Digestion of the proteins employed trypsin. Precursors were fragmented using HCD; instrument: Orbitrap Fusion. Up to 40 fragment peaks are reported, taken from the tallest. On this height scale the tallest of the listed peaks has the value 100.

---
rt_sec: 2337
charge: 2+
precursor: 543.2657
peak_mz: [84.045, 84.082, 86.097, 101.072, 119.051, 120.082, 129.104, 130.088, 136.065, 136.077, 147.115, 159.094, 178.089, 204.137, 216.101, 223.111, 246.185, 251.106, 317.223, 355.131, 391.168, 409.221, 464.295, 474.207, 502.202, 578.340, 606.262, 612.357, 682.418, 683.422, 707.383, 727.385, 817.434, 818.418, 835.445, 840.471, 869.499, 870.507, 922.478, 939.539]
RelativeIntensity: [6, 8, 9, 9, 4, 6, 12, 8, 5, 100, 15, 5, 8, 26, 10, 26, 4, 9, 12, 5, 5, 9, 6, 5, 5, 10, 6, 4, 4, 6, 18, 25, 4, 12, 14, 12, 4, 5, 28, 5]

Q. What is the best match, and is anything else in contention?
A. YSQENFIGK
Certainty: 99%

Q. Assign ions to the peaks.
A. Imm-Y = 136.077 | y8+ = 922.478 | a2+ = 223.111 | y2+ = 204.137 | y6+ = 707.383 | y1+ = 147.115 | y7+ = 835.445 | y1-H2O+ = 129.104 | y3+ = 317.223 | y7-NH3+ = 818.418 | y5+ = 578.340 | internal SQ = 216.101 | Imm-Q = 101.072 | y7-H2O++ = 409.221 | Imm-L/I = 86.097 | b2+ = 251.106 | y1-NH3+ = 130.088 | Imm-K-NH3 = 84.082 | y4+ = 464.295 | Imm-E-H2O = 84.045 | Imm-F = 120.082 | internal ENF = 391.168 | y7-H2O+ = 817.434
Likely interfering peptide: RQVIDDIVK/2 at m/z 543.32, with y2+ = 246.185 | b5+ = 612.357 | b6+ = 727.385 | b7+ = 840.471 | b8+ = 939.539